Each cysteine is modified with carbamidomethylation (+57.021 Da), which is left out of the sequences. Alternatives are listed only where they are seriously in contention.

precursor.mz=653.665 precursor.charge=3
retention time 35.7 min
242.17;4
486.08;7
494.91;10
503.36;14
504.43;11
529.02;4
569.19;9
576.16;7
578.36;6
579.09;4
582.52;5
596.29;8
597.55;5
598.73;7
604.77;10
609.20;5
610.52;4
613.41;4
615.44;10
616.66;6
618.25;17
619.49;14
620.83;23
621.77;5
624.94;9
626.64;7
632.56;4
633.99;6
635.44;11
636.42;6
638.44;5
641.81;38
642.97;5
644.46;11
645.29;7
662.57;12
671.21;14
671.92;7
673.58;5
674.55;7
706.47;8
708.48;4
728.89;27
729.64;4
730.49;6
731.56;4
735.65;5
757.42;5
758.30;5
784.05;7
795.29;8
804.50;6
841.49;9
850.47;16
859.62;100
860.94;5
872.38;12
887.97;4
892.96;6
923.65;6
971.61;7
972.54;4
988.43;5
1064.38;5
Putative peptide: LQEELDRSPSSVDGSAIR (very high, 99%)
Modifications: none
Formula: C80H135N25O32
Calculated mass: 1957.9705 Da
Cleavages seen: 10 of 17
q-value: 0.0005
Source protein: Cilia- and flagella-associated protein 119 (Cfap119, Q6NZQ0)
Residues: 24-41
Measured neutral mass: 1957.973 Da
Annotation:
242.17;4 (b2)
486.08;7 (none)
494.91;10 (y10^2)
503.36;14 (y5)
504.43;11 (none)
529.02;4 (none)
569.19;9 (none)
576.16;7 (none)
578.36;6 (b10^2)
579.09;4 (none)
582.52;5 (none)
596.29;8 (none)
597.55;5 (none)
598.73;7 (none)
604.77;10 (none)
609.20;5 (none)
610.52;4 (none)
613.41;4 (b5)
615.44;10 (none)
616.66;6 (none)
618.25;17 (y6)
619.49;14 (none)
620.83;23 (none)
621.77;5 (none)
624.94;9 (none)
626.64;7 (none)
632.56;4 (none)
633.99;6 (none)
635.44;11 (none)
636.42;6 (none)
638.44;5 (none)
641.81;38 (none)
642.97;5 (none)
644.46;11 (none)
645.29;7 (none)
662.57;12 (b12-18^2)
671.21;14 (b12^2)
671.92;7 (none)
673.58;5 (none)
674.55;7 (none)
706.47;8 (none)
708.48;4 (none)
728.89;27 (b13^2)
729.64;4 (none)
730.49;6 (y14^2)
731.56;4 (none)
735.65;5 (none)
757.42;5 (b14^2)
758.30;5 (none)
784.05;7 (none)
795.29;8 (none)
804.50;6 (y8)
841.49;9 (none)
850.47;16 (y16-18^2)
859.62;100 (y16^2)
860.94;5 (none)
872.38;12 (none)
887.97;4 (none)
892.96;6 (b17^2)
923.65;6 (y17^2)
971.61;7 (b8)
972.54;4 (b8 isotope)
988.43;5 (y10)
1064.38;5 (none)

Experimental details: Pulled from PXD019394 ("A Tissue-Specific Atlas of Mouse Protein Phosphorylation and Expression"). Derived from Mus musculus. Recorded for this sample: run type: fraction series; material: testis; extract: phosphopeptides, SCX-IMAC enrichment; fraction: 11. The enzyme used for digestion was trypsin. These are CID spectra acquired on LTQ Orbitrap. Expect fragment mass errors of up to 0.5 m/z.